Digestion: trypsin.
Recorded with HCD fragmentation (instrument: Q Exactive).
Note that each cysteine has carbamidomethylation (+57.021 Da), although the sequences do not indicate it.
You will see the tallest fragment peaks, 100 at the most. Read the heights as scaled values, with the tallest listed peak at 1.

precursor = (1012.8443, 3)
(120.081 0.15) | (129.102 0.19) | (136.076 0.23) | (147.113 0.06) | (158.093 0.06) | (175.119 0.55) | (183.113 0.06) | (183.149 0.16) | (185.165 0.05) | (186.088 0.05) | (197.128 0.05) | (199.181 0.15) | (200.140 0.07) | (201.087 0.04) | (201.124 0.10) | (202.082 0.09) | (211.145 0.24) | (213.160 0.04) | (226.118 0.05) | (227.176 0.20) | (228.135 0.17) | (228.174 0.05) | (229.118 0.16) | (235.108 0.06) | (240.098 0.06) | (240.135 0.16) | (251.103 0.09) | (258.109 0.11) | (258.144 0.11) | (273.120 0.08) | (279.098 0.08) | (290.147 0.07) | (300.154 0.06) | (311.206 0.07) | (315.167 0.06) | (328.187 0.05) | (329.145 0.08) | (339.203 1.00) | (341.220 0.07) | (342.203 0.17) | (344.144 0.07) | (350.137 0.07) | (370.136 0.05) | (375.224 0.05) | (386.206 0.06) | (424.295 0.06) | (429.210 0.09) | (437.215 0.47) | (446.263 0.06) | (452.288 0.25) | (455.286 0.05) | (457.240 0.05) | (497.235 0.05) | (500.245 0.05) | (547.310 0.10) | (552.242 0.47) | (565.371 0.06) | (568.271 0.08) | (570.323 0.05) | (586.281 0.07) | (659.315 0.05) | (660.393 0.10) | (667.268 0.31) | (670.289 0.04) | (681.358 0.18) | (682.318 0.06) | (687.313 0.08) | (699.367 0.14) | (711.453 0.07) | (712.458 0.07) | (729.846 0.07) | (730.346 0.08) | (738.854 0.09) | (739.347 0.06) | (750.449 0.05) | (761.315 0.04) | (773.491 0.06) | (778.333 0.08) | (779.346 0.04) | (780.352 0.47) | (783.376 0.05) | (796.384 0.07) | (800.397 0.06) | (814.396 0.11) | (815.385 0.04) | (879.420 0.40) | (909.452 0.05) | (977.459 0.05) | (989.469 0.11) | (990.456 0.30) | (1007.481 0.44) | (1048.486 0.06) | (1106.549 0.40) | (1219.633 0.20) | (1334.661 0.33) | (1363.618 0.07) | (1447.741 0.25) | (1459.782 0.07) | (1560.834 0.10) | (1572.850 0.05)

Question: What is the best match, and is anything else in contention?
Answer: EKQEAIDYANSNLLLDLVQVLDDFDR, 99%

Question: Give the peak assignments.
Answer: Imm-F (120.081), Imm-Y (136.076), y1-17 (158.093), y1 (175.119), LV-28 internal (185.165), AN internal (186.088), LL-28 internal (199.181), NL-28 internal (200.140), EA internal (201.087), ID-28 internal (201.124), NS internal (202.082), LV internal (213.160), LL internal (227.176), NL internal (228.135), ID internal (229.118), YA internal (235.108), QE-18 internal (240.098), b2-18 (240.135), DY-28 internal (251.103), QE internal (258.109), b2 (258.144), y2-17 (273.120), DY internal (279.098), y2 (290.147), AID internal (300.154), SNL internal (315.167), DLV internal (328.187), QEA internal (329.145), NLL internal (341.220), LLD internal (342.203), LDD internal (344.144), DYA internal (350.137), b3 (386.206), NSNL internal (429.210), y3 (437.215), LLLD internal (455.286), KQEA internal (457.240), b4-18 (497.235), y4 (552.242), b5-18 (568.271), b5 (586.281), y11-17^2+ (659.315), y5 (667.268), b6-18 (681.358), b12^2+ (682.318), b6 (699.367), b13-18^2+ (729.846), b13-17^2+ (730.346), b13^2+ (738.854), y6 (780.352), b7-18 (796.384), b7 (814.396), y7 (879.420), b16^2+ (909.452), b8 (977.459), y8-18 (989.469), y8-17 (990.456), y8 (1007.481), b9 (1048.486), y9 (1106.549), y10 (1219.633), y11 (1334.661), b12 (1363.618), y12 (1447.741), y13 (1560.834)

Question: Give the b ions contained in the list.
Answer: b2, b3, b5, b6, b7, b8, b9, b12, b13 and b16.